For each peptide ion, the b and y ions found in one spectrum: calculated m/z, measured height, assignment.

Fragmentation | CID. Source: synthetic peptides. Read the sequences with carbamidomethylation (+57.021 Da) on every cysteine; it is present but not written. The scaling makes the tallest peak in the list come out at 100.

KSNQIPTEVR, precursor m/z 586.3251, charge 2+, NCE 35
175.119 3 y1
216.134 2 b2
274.187 48 y2
286.164 1 b5++
301.169 1 y5++
330.177 6 b3
334.690 1 b6++
385.214 1 b7++
403.230 1 y3
421.740 1 y7++
449.735 1 b8++
458.236 2 b4
478.762 1 y8++
504.278 2 y4
522.278 1 y9++
571.320 20 b5
601.330 100 y5
668.373 1 b6
714.414 26 y6
769.420 1 b7
842.473 11 y7
898.463 46 b8
956.516 18 y8
997.531 6 b9
1043.548 39 y9

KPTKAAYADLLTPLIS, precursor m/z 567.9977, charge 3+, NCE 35
219.134 6 y2
226.155 1 b2
228.152 1 b4++
299.190 1 b6++
327.203 1 b3
332.218 1 y3
380.721 1 b7++
416.240 1 b8++
429.271 10 y4
455.298 2 b4
526.335 1 b5
530.295 6 b10++
530.318 6 y5
586.837 7 b11++
597.372 1 b6
637.361 20 b12++
643.403 1 y6
685.888 4 b13++
688.395 1 y13++
738.919 3 y14++
742.430 100 b14++
756.487 1 y7
760.435 1 b7
787.445 2 y15++
798.972 49 b15++
831.472 1 b8
871.513 1 y8
942.551 1 y9
946.499 1 b9
1059.583 1 b10
1105.614 1 y10
1172.667 1 b11
1273.715 1 b12
1370.768 1 b13

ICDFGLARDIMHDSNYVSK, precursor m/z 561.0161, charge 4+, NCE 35
167.110 1 y3++
234.145 15 y2
274.122 64 b2
317.151 2 y8+++
333.213 4 y3
349.179 1 y6++
389.149 25 b3
398.525 2 y10+++
406.693 2 y7++
467.234 6 b8++
475.222 67 y8++
477.229 45 b12+++
496.277 7 y4
512.581 10 y13+++
515.571 55 b13+++
524.748 35 b9++
536.217 9 b4
540.743 30 y9++
544.582 20 b14+++
550.275 10 y14+++
569.282 16 y15+++
581.290 11 b10++
582.596 13 b15+++
593.239 7 b5
597.285 92 y10++
610.320 12 y5
618.305 100 y16+++
646.810 9 b11++
654.798 6 y11++
697.352 46 y6
706.323 5 b6
715.339 7 b12++
732.849 6 y12++
768.367 23 y13++
772.853 2 b13++
777.360 3 b7
812.378 68 y7
816.369 4 b14++
853.420 47 y15++
873.390 16 b15++
926.954 28 y16++
949.437 33 y8
954.922 37 b16++
984.468 4 y17++
1004.456 6 b17++
1048.488 7 b9
1080.478 5 y9
1161.572 2 b10
1193.562 1 y10
1292.613 1 b11

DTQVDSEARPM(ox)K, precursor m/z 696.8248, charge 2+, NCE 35
217.082 4 b2
345.140 15 b3
374.195 2 y6++
391.201 20 y3
417.711 5 y7++
444.209 14 b4
475.224 3 y8++
547.302 28 y4
550.254 2 b10++
559.236 14 b5
588.788 23 y10++
618.339 39 y5
623.772 15 b11++
639.311 100 y11++
747.382 9 y6
775.310 3 b7
834.414 53 y7
846.348 2 b8
949.441 57 y8
1002.449 36 b9
1048.509 19 y9
1099.501 3 b10
1176.568 2 y10
1246.537 3 b11

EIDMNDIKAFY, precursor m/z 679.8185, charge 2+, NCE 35
243.134 8 b2
329.150 39 y2
358.161 10 b3
400.187 13 y3
435.721 1 y7++
480.229 1 b8++
489.201 6 b4
501.242 6 y8++
515.747 21 b9++
528.282 100 y4
558.755 9 y9++
589.282 76 b10++
603.244 7 b5
615.297 2 y10++
641.366 30 y5
718.271 12 b6
756.393 31 y6
831.355 36 b7
870.436 49 y7
959.450 15 b8
1001.476 15 y8
1030.487 64 b9
1116.503 51 y9
1177.556 84 b10
1229.587 1 y10

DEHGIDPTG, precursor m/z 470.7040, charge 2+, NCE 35
177.087 2 y2
220.082 1 b4++
245.077 1 b2
274.140 16 y3
334.138 1 b6++
348.669 1 y7++
382.136 1 b3
382.664 2 b7++
389.167 11 y4
413.190 1 y8++
433.188 100 b8++
439.157 2 b4
502.251 1 y5
552.241 14 b5
559.272 1 y6
667.268 23 b6
696.331 1 y7
764.321 3 b7
825.374 1 y8
865.369 1 b8

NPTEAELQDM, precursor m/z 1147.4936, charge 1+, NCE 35
393.144 2 y3
442.193 8 b4
506.228 3 y4
513.230 12 b5
635.271 3 y5
642.273 50 b6
706.308 8 y6
755.357 89 b7
835.350 11 y7
883.416 87 b8
936.398 12 y8
998.443 100 b9
1033.451 30 y9

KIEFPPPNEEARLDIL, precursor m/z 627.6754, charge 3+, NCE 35
186.118 1 b3++
242.186 1 b2
245.186 2 y2
308.179 1 b5++
315.203 1 y5++
356.705 1 b6++
360.213 1 y3
371.229 1 b3
405.231 1 b7++
415.243 3 y7++
462.253 2 b8++
473.297 2 y4
479.764 1 y8++
518.297 7 b4
526.774 4 b9++
585.312 1 y10++
591.295 4 b10++
615.350 2 b5
633.838 1 y11++
682.364 11 y12++
700.435 3 y6
704.865 5 b12++
712.403 1 b6
755.899 1 y13++
761.407 5 b13++
809.456 1 b7
818.920 44 b14++
829.478 2 y7
875.462 100 b15++
923.499 1 b8
958.520 1 y8
1052.541 1 b9
1072.563 1 y9
1169.616 1 y10
1181.584 1 b10
1266.669 1 y11

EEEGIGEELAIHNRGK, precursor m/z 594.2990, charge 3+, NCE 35
204.134 1 y2
237.643 1 y4++
259.092 1 b2
306.172 1 y5++
360.235 1 y3
362.714 1 y6++
388.135 1 b3
398.233 1 y7++
445.157 1 b4
454.775 1 y8++
474.278 1 y4
519.296 2 y9++
558.241 1 b5
583.817 3 y10++
611.337 1 y5
612.328 100 y11++
615.262 1 b6
654.309 1 b12++
668.870 5 y12++
697.381 12 y13++
711.331 1 b13++
724.421 1 y6
744.305 1 b7
761.902 9 y14++
795.458 1 y7
817.892 1 b15++
873.347 1 b8
908.542 1 y8
986.431 1 b9
1037.585 1 y9
1057.468 1 b10
1166.628 1 y10

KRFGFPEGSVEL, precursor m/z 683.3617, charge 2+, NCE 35
261.145 2 y2
285.203 2 b2
360.213 1 y3
367.211 1 b6++
431.732 3 b7++
432.272 3 b3
447.245 1 y4
460.243 1 b8++
489.293 2 b4
503.759 7 b9++
504.266 7 y5
553.293 32 b10++
617.814 100 b11++
619.314 4 y11++
633.309 1 y6
636.362 28 b5
730.362 19 y7
733.414 3 b6
862.457 17 b7
877.430 1 y8
919.478 4 b8
934.452 1 y9
1006.510 3 b9
1081.520 2 y10
1105.579 14 b10
1234.621 1 b11
1237.621 4 y11

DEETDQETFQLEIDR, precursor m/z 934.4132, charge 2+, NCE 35
290.146 16 y2
374.119 10 b3
403.230 39 y3
475.167 11 b4
511.269 1 y8++
532.273 89 y4
590.194 12 b5
645.357 88 y5
697.333 3 y11++
718.253 16 b6
747.857 13 y12++
773.415 87 y6
812.378 28 y13++
847.295 52 b7
876.900 23 y14++
920.484 75 y7
948.343 15 b8
1021.531 100 y8
1095.411 37 b9
1150.574 56 y9
1223.470 32 b10
1278.632 32 y10
1336.554 51 b11
1393.659 27 y11
1465.597 35 b12
1494.707 18 y12
1578.681 26 b13
1623.750 2 y13
1693.708 9 b14

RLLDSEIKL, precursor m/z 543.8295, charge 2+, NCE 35
260.197 20 y2
270.192 1 b2
293.171 1 b5++
295.181 1 y5++
357.693 1 b6++
373.281 23 y3
383.277 2 b3
409.237 1 y7++
414.235 1 b7++
478.282 3 b8++
498.303 33 b4
502.324 1 y4
585.336 2 b5
589.356 22 y5
704.383 1 y6
714.378 58 b6
817.467 1 y7
827.462 100 b7
930.551 1 y8
955.557 6 b8

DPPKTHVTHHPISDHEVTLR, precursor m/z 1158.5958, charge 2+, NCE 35
389.251 1 y3
438.235 1 b4
488.319 1 y4
539.282 1 b5
617.362 1 y5
676.341 1 b6
720.871 1 y12++
754.421 5 y6
771.395 1 y13++
775.410 1 b7
820.929 1 y14++
850.419 1 b15++
869.448 1 y7
889.458 1 y15++
914.940 1 b16++
939.982 1 y16++
956.480 1 y8
964.474 1 b17++
1004.030 2 y17++
1013.516 1 b9
1014.998 1 b18++
1052.556 3 y18++
1069.564 1 y9
1071.540 1 b19++
1101.082 100 y19++
1150.575 1 b10
1166.616 2 y10
1303.675 2 y11
1360.712 1 b12
1440.734 1 y12
1447.744 2 b13
1541.782 1 y13
1562.771 1 b14
1640.850 1 y14
1777.909 1 y15
1828.873 1 b16
1878.957 1 y16
1927.941 1 b17